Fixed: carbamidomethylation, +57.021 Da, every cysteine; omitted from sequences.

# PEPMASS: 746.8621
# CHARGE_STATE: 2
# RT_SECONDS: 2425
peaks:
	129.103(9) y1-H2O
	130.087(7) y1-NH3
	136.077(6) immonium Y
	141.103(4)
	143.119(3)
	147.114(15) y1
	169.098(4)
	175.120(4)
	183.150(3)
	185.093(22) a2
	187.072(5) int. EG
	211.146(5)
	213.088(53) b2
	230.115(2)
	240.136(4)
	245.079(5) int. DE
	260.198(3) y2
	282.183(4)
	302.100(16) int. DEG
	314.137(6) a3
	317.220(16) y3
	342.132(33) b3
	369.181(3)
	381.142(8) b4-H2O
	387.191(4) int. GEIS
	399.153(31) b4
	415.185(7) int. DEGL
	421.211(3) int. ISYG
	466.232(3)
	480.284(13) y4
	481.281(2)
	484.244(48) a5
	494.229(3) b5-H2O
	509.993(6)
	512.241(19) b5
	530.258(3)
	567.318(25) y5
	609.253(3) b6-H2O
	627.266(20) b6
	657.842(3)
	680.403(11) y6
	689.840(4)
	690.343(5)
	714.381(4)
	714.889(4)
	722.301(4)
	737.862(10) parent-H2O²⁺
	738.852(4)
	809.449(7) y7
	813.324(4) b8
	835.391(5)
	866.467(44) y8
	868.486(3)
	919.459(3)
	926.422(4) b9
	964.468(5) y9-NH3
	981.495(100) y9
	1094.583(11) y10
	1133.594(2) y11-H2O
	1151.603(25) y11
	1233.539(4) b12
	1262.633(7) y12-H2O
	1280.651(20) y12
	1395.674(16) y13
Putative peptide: PDEGLN(deam)GEISYGIK (prob. 90%)
Modified residues: deamidation on N6
Chemical formula: C65H101N15O25
Theoretical neutral mass: 1491.7093 Da
Precursor error: +0.2 ppm
Share of listed intensity explained: 88%
Precursor neutral mass: 1491.710 Da
Order not fixed by the main ion series: none

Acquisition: Sampled organism(s): Homo sapiens. Fragmentation by HCD.